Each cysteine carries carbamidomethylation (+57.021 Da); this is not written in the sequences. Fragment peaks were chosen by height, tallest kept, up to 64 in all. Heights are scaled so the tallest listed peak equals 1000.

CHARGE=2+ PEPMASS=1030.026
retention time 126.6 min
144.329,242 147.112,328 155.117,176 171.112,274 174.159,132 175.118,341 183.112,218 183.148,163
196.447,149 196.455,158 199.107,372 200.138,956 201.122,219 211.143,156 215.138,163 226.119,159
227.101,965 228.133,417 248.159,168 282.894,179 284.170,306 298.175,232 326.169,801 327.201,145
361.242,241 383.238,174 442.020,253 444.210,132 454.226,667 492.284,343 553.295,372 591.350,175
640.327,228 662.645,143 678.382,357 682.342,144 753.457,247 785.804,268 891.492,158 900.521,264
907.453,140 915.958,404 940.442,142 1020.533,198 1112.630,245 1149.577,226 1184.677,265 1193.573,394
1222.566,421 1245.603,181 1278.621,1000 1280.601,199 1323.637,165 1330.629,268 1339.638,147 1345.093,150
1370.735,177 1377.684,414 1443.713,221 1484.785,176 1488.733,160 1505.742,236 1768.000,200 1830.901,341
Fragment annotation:
| m/z | ion |
|---|---|
| 147.112 | y1 |
| 284.170 | y2 |
| 1184.677 | y11 |
| 900.521 | y8 |
| 753.457 | y7 |
| 1370.735 | y13 |
| 1484.785 | y14 |
| 383.238 | y3 |
| 444.210 | b5 |
Top candidate: ADLSGMNGEGNLFLSAVVHK
ID confidence: 90%
PTMs: none | Formula: C89H143N25O29S | Monoisotopic mass: 2058.0204 Da | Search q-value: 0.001 | Protein match: Leukocyte elastase inhibitor (SERPINB1, A0A671VW89) | Measured neutral mass: 2058.037 Da | Residues whose order the peaks leave open: A1-G5, G8-E9, G10-L12, L14-V17

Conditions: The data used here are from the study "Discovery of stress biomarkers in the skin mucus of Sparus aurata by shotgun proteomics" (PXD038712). The sample was taken from Sparus aurata. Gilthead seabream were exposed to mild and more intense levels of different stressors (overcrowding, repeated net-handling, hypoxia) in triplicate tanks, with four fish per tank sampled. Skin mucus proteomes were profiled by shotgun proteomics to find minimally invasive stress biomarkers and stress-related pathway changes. Conditions of this sample: material: skin mucus; treatment: hypoxia. Protease used: trypsin. MS/MS acquired on Q Exactive.